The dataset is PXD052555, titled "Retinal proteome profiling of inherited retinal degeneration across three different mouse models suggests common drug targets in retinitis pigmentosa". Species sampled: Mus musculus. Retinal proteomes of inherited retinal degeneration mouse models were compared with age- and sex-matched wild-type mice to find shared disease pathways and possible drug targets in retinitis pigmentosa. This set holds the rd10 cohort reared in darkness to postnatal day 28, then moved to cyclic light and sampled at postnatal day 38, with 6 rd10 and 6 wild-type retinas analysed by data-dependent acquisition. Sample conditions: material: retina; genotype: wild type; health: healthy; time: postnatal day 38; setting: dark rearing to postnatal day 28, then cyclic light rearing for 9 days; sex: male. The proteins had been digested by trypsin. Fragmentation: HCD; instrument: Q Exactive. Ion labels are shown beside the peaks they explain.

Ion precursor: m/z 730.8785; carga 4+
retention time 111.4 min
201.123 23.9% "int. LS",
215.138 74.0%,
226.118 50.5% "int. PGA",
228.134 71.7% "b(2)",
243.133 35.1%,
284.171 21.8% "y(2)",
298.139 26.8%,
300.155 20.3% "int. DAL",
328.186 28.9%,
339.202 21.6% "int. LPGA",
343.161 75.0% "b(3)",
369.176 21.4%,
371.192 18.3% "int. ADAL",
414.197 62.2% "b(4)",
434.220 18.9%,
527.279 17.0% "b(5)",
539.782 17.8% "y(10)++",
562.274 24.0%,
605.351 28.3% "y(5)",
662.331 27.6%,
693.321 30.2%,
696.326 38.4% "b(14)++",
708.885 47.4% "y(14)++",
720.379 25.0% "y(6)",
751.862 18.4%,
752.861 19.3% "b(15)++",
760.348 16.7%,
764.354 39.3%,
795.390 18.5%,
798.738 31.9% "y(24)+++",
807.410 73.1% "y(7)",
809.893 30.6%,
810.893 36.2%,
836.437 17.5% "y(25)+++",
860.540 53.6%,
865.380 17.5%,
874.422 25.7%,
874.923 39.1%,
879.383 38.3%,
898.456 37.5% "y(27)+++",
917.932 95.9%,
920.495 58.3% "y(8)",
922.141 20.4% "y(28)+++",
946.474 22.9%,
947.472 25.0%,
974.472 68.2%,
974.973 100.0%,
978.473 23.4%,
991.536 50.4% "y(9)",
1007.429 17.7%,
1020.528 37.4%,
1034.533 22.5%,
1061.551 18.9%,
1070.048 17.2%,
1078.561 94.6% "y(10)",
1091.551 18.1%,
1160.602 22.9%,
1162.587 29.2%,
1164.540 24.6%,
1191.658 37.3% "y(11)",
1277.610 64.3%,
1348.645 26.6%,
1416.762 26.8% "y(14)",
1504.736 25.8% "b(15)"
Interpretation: (cam)-VADALANAAGHLDDLPGALSALSDLHAHK
Reliability: medium, 80%
Next best: none